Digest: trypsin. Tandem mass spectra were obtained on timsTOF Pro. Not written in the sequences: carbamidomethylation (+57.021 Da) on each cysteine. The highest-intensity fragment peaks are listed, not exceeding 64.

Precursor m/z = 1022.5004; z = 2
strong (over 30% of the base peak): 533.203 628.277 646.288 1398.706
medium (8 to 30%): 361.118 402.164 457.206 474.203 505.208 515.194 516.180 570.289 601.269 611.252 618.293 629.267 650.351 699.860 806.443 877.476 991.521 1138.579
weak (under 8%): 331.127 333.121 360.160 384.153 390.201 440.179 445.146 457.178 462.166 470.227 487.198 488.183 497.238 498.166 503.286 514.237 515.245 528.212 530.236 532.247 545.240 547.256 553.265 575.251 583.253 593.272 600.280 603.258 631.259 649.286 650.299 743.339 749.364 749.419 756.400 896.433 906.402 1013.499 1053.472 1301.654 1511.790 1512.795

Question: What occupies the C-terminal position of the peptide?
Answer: Lysine [K].

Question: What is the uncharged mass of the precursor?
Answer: 2042.986 Da, i.e. (m/z − 1.00728) × 2.

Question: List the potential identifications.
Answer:
1. ATNDMIPYFNAGVFLENK: 0.99

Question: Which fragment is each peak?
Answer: 331.13 int TND | 360.16 int DMI | 361.12 int NDM | 384.15 b4-18 | 390.20 y3 | 402.16 b4 | 462.17 int TNDM | 474.20 int NDMI | 503.29 y4 | 505.21 a5 | 515.19 b5-18 | 516.18 b5-17 | 533.20 b5 | 593.27 int PYFNA | 618.29 a6 | 628.28 b6-18 | 629.27 b6-17 | 646.29 b6 | 650.35 y5 | 699.86 y12(2+) | 743.34 b7 | 749.42 y6 | 756.40 y13(2+) | 806.44 y7 | 877.48 y8 | 906.40 b8 | 991.52 y9 | 1013.50 parent-18(2+) | 1053.47 b9 | 1138.58 y10 | 1301.65 y11 | 1398.71 y12 | 1511.79 y13 | 1512.80 y13 M+1

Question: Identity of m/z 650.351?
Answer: The peak at m/z 650.351 belongs to y5, i.e. the last 5 residues (FLENK), charge 1+.

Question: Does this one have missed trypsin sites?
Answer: Zero.

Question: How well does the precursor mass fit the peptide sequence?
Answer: Error in ppm: +4.4 (calculated m/z 1022.4959).

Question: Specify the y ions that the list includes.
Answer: y3, y4, y5, y6, y7, y8, y9, y10, y11, y12 and y13.